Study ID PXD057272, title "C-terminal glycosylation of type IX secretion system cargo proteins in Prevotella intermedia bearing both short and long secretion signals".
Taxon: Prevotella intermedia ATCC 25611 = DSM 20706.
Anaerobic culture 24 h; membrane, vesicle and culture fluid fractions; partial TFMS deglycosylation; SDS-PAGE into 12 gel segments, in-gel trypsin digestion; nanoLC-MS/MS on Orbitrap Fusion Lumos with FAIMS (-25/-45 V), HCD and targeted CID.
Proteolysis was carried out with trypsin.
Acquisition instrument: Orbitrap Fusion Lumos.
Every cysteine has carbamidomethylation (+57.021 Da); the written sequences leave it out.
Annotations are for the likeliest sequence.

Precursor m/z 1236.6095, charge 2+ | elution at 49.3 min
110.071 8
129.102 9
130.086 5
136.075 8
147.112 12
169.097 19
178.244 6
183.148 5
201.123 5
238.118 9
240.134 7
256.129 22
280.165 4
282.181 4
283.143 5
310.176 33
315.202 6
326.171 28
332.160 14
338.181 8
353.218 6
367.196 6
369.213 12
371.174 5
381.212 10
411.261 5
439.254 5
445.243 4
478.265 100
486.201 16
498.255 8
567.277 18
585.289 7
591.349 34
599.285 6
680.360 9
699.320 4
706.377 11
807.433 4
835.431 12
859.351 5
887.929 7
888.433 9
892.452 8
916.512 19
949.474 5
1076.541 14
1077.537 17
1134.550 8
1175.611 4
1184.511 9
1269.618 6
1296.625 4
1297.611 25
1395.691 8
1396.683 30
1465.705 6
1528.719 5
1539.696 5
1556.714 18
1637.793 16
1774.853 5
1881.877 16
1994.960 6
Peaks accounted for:
imm(H) 110.071
y(1)-H2O 129.102
y(1)-NH3 130.086
imm(Y) 136.075
y(1) 147.112
internal PA 169.097
internal SL 201.123
b(2)-H2O 238.118
b(2) 256.129
internal LPA 282.181
y(2) 310.176
internal PID 326.171
internal PAY 332.160
internal SLH 338.181
b(3) 369.213
internal CPI 371.174
y(3) 381.212
internal PIDL 439.254
internal LPAY 445.243
y(4) 478.265
internal CPID 486.201
b(4) 498.255
b(5)-H2O 567.277
b(5) 585.289
y(5) 591.349
b(6)-H2O 680.360
y(6) 706.377
a(7) 807.433
b(7) 835.431
y(16)²⁺ 887.929
y(16)²⁺ 13C 888.433
b(8) 892.452
y(8) 916.512
b(9) 949.474
y(9) 1076.541
b(10) 1077.537
b(11) 1134.550
y(10) 1175.611
a(12) 1269.618
b(12) 1297.611
y(12) 1395.691
b(13) 1396.683
a(14) 1528.719
b(14)-NH3 1539.696
b(14) 1556.714
y(15) 1637.793
y(16) 1774.853
b(17) 1881.877
b(18) 1994.960
Assignment: (+42.01)-VNIESLHGGQGYVCPIDLPAYK
Probability: 0.65
Other candidates: another sequence or form (0.35)
Observed mass: 2471.204 Da